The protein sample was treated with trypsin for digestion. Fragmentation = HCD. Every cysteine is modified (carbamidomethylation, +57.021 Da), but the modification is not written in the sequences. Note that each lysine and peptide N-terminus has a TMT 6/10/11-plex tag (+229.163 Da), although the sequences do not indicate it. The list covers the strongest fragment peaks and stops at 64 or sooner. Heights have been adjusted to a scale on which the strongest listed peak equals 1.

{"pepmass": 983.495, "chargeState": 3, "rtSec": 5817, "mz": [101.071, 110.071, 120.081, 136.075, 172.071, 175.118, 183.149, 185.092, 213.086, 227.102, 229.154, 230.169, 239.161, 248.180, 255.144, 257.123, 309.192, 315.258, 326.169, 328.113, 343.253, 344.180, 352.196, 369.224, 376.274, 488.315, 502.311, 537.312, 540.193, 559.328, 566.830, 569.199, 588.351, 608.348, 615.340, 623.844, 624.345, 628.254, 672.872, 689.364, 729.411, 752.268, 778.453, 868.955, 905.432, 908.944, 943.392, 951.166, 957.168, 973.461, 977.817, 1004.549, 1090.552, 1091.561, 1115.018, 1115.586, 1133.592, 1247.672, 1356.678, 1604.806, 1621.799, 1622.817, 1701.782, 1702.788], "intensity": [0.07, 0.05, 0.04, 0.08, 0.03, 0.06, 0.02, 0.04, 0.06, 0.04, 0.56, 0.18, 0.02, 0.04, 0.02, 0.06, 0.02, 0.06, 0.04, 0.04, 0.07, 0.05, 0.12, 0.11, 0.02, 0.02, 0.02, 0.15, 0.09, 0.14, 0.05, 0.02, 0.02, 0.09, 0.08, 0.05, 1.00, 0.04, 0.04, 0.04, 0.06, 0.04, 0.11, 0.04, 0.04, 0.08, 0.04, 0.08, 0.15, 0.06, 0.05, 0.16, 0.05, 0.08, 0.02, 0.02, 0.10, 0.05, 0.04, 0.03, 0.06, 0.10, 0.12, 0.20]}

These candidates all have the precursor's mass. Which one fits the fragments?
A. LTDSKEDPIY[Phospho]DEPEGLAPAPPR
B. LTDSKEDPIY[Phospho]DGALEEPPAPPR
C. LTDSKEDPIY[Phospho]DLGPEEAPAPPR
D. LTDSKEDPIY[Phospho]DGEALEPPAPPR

Candidate A.

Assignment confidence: 99%
Peak identities:
624.345 b7(2+)
1702.788 y15+i
230.169 tag ion
1004.549 y10
537.312 y5
559.328 b3
352.196 y3-NH3
1701.782 y15
369.224 y3
778.453 y8
1133.592 y11
608.348 y6
615.340 b7-H2O(2+)
136.075 Imm-Y
343.253 b1
213.086 internal-DP
315.258 a1
175.118 y1
729.411 b9(2+)
977.817 prec-NH3(3+)
1247.672 b7
566.830 b6(2+)
689.364 internal-DSKE
326.169 internal-DPI
227.102 internal-EP
185.092 internal-DP-CO
672.872 b8(2+)
502.311 b5(2+)
255.144 y2-NH3
569.199 internal-DPIY[Phospho]
1115.586 y11-H2O